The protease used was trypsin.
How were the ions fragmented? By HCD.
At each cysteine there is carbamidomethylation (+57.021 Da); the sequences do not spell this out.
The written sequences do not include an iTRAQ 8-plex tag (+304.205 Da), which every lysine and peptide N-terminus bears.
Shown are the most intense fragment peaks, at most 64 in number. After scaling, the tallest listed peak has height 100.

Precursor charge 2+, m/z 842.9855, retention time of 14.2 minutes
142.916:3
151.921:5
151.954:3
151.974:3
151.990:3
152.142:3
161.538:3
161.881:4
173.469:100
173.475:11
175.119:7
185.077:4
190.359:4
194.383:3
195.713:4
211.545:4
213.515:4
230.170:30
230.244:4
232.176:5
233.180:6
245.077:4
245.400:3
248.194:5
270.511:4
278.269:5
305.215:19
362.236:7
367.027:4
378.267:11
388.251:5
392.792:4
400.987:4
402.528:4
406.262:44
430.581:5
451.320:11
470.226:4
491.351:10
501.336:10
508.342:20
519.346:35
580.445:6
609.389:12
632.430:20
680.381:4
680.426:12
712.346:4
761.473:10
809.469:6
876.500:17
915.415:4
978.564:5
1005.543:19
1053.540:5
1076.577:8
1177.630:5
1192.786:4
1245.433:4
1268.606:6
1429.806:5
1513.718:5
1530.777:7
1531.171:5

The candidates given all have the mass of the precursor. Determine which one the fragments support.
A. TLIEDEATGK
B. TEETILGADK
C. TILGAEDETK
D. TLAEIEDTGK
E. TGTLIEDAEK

The answer is A. Matched b and y ions stand at 14 for A, 2 for B, 5 for C, 7 for D and 2 for E.

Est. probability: 99%
Fragment ions:
451.320 y1
508.342 y2
609.389 y3
680.426 y4
809.469 y5
1053.540 y7
406.262 b1
519.346 b2
632.430 b3
761.473 b4
876.500 b5
1005.543 b6
1076.577 b7
1177.630 b8
501.336 b2-H2O
378.267 a1
491.351 a2
245.077 internal-ED
305.215 whole tag